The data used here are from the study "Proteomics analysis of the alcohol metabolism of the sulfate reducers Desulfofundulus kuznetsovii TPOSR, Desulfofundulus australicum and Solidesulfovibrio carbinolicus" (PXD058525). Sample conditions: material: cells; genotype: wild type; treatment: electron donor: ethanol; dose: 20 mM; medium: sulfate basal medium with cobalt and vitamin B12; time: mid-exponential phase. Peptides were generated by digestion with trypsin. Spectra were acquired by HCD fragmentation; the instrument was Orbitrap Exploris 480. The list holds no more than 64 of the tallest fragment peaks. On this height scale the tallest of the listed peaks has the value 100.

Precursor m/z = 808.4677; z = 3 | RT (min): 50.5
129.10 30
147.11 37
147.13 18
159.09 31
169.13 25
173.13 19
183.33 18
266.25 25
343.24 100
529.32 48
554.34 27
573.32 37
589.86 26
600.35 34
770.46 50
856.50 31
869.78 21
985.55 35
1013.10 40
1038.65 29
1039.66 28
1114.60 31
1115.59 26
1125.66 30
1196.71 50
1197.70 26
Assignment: ATAILRDLLASALESQGIAWPVK
How sure: 0.90
PTMs: none; Elemental formula: C110H183N29O32; Precursor error: +9.4 ppm; Intensity explained: 58%; Protein match: Arginine--tRNA ligase (argS, A0A4P6HNX3); Residues: 3-25; Order not fixed by the main ion series: A1-A10, S11-A12, S15-Q16, G17-I18, P21-V22
Fragment ions: 129.10 y1-H2O+, 147.11 y1+, 159.09 W immonium, 343.24 y3+, 529.32 y4+, 554.34 b11-H2O++, 600.35 y5+, 770.46 y7+, 985.55 y9+, 1038.65 b10+, 1114.60 y10+, 1196.71 b12+